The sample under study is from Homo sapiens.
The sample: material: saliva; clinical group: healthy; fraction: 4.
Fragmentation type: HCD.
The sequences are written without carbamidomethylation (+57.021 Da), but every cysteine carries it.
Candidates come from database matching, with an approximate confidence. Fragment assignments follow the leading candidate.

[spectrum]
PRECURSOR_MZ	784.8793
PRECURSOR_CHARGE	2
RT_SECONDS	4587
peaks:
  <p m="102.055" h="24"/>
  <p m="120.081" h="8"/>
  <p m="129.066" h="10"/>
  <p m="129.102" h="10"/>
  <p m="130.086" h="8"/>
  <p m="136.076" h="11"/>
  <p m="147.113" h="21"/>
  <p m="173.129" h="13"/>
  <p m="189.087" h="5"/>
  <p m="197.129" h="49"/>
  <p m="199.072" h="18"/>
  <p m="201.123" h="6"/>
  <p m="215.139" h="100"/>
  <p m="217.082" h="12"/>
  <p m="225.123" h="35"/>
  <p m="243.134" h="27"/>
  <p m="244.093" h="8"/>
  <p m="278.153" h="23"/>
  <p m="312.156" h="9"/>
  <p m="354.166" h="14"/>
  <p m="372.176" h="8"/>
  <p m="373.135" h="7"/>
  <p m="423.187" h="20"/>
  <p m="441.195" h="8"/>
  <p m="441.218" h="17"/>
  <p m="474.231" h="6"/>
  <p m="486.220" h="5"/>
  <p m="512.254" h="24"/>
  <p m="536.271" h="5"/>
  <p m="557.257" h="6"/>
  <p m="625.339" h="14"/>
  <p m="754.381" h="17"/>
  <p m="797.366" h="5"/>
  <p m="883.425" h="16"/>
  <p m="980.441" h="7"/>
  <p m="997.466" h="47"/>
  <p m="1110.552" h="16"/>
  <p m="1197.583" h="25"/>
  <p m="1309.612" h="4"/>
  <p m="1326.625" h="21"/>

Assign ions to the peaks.
ion	m/z
a2+	215.14
y8+	997.47
b2-H2O+	225.12
b2+	243.13
y10+	1197.58
y4+	512.25
a1+	102.06
y2+	278.15
y11+	1326.63
y1+	147.11
int ES-H2O	199.07
y6+	754.38
y3+	441.22
y7+	883.43
y9+	1110.55
y5+	625.34
b3-H2O+	354.17
int SL-CO	173.13
int ES	217.08
Y immonium	136.08
y1-H2O+	129.10
y1-NH3+	130.09
b4-H2O+	441.20
int NE	244.09
b3+	372.18
int NEE	373.14
y8-NH3+	980.44
int SL	201.12
b7-H2O+	797.37
int LNEE	486.22
int ES-CO	189.09

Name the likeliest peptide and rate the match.
Q(+0.98)IESLNEELAYMK
Confidence: 99%
Runners-up: -

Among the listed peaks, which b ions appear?
b2 and b3.

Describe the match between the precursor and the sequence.
Compared with the calculated m/z (784.8793), the error amounts to 0.0 ppm.

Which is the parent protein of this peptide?
Keratin, type I cytoskeletal 12 (KRT12, Q99456), residues 252 to 264 (shared; other genes: 1).